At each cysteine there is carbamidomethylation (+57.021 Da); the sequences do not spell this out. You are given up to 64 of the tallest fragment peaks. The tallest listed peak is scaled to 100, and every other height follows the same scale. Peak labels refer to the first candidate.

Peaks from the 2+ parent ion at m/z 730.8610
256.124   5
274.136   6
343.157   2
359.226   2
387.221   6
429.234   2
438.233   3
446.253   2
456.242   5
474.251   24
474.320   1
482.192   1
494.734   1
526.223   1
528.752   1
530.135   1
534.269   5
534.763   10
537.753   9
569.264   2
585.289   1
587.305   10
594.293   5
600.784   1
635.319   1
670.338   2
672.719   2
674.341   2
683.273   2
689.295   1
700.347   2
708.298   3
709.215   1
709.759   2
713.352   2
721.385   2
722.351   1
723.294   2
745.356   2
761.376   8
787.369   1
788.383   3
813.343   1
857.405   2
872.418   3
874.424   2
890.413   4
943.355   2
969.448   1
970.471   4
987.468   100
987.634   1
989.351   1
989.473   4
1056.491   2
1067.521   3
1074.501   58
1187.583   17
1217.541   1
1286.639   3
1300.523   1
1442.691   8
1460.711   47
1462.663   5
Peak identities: 587.305 y5, 674.341 y6, 761.376 y7, 890.413 y8, 987.468 y9, 1074.501 y10, 537.753 y10^2, 1187.583 y11, 594.293 y11^2, 1286.639 y12, 274.136 b3, 387.221 b4, 474.251 b5, 700.347 b7, 787.369 b8, 969.448 y9-H2O, 1056.491 y10-H2O, 528.752 y10-H2O^2, 585.289 y11-H2O^2, 635.319 y12-NH3^2, 256.124 b3-H2O, 456.242 b5-H2O, 359.226 a4, 722.351 precursor-NH3^2, 1460.711 precursor
Putative peptide: SSVISPESSPEVSR, probability 99%
PTMs: none
Calculated monoisotopic mass: 1459.7155 Da
Precursor error: -5.5 ppm
Intensity explained: 77%
Bond coverage: 8 of 13
Source protein: PH domain-containing protein (PDIGIT_LOCUS7539, A0A9W4UEY8)
Residues: 767-780
Organism: Periconia digitata
Measured neutral mass: 1459.707 Da
Residues the ladder does not order: P10-R14

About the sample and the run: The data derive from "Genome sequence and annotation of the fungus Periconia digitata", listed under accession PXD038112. Organism: Periconia digitata. Experimental condition: strain: Y3 (CNCM I-4278); material: mycelium. The protease here was trypsin. Spectra from timsTOF Pro.